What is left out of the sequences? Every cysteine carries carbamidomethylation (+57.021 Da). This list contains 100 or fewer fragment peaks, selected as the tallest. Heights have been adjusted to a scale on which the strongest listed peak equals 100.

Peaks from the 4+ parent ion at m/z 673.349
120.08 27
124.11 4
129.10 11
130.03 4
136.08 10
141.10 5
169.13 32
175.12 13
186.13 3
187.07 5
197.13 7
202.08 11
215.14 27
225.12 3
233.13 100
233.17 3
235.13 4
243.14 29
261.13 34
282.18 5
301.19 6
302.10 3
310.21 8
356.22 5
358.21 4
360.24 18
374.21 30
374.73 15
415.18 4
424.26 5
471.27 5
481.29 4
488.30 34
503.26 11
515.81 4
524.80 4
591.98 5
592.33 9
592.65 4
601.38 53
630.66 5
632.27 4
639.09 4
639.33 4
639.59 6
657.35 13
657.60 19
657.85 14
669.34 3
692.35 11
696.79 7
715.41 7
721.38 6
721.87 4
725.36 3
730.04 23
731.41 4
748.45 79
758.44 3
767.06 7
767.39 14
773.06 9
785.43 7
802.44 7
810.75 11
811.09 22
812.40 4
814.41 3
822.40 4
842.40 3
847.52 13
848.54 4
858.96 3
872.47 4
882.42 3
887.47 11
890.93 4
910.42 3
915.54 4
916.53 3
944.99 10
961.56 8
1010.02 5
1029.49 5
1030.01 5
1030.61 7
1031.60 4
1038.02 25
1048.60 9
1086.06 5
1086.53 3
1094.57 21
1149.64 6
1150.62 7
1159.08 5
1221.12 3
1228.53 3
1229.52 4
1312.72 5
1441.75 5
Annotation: 175.12 = y1 +R; 360.24 = y3 +GK; 488.30 = y4 +Q; 601.38 = y5 +L; 301.19 = y5(2+); 748.45 = y6 +F; 374.73 = y6(2+); 847.52 = y7 +V; 424.26 = y7(2+); 961.56 = y8 +N; 481.29 = y8(2+); 1048.60 = y9 +S; 524.80 = y9(2+); 1149.64 = y10 +T; 1312.72 = y11 +Y; 1441.75 = y12 +E; 721.38 = y12(2+); 785.43 = y13(2+) +K; 858.96 = y14(2+) +F; 887.47 = y15(2+) +G; 591.98 = y15(3+); 944.99 = y16(2+) +D; 1038.02 = y18(2+) +GE; 692.35 = y18(3+); 1094.57 = y19(2+) +L; 730.04 = y19(3+); 1159.08 = y20(2+) +E; 773.06 = y20(3+); 810.75 = y21(3+) +L; 261.13 = b2 +M(+15.99)I; 374.21 = b3 +L; 503.26 = b4 +E; 471.27 = y4-NH3; 197.13 = b2-CH4SO; 310.21 = b3-CH4SO; 233.13 = a2; 657.35 = p-CH4SO(4+); 186.13 = int(GK); 187.07 = int(GE); 202.08 = int(SN); 215.14 = int(LE-CO); 225.12 = int(LE-H2O); 243.14 = int(LE); 302.10 = int(GED); 356.22 = int(ILE); 415.18 = int(LGED); 120.08 = Imm-F; 136.08 = Imm-Y; 657.60 = p-CH4SO(4+) iso1; 657.85 = p-CH4SO(4+) iso2; 811.09 = y21(3+) iso1
Possible sequences:
1) M(+15.99)ILELGEDGFKEYTSNVFLQGKR | 0.99
Modified residues: oxidation on M1
Bonds covered: 19 of 22
From protein: Mitochondrial genome maintenance exonuclease 1 (MGME1, Q9BQP7)
Residues: 156-178
Protein's organism: Homo sapiens

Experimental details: The sample under study is from Homo sapiens. The proteins were cleaved with trypsin. The data were collected using HCD fragmentation.